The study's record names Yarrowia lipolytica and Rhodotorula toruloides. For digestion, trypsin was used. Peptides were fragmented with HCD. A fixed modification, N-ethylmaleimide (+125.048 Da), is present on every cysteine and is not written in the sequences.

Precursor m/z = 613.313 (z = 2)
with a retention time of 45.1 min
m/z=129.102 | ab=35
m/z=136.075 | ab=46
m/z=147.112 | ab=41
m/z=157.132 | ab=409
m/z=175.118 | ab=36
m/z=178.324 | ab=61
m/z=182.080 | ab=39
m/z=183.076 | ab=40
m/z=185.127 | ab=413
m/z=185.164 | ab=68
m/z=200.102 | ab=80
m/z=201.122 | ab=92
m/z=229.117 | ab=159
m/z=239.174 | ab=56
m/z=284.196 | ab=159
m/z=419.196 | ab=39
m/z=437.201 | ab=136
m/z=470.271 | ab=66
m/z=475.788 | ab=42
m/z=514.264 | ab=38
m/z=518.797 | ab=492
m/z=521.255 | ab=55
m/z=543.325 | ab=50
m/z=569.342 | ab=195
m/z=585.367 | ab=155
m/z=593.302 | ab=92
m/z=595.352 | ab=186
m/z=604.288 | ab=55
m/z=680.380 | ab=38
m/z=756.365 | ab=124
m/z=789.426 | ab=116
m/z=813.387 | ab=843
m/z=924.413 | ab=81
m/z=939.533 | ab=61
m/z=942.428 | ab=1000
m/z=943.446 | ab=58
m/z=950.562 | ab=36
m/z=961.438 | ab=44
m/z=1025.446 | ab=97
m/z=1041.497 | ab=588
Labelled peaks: {"136.075": "imm Y", "157.132": "a2", "182.080": "y1", "185.127": "b2", "201.122": "VE-CO internal", "229.117": "VE internal", "284.196": "b3", "419.196": "y4-H2O", "437.201": "y4", "514.264": "b10-NH3^2", "521.255": "y9^2", "593.302": "y5", "756.365": "y6", "789.426": "b7", "813.387": "y7", "924.413": "y8-H2O", "942.428": "y8", "1041.497": "y9"}
Putative peptide: ALVEGYRPGTY
Confidence: confident, 99%
Modifications: none
Monoisotopic mass: 1224.6139 Da
Explained intensity: 69%
Cleavages seen: 7 of 10
Specificity: one end was not made by the enzyme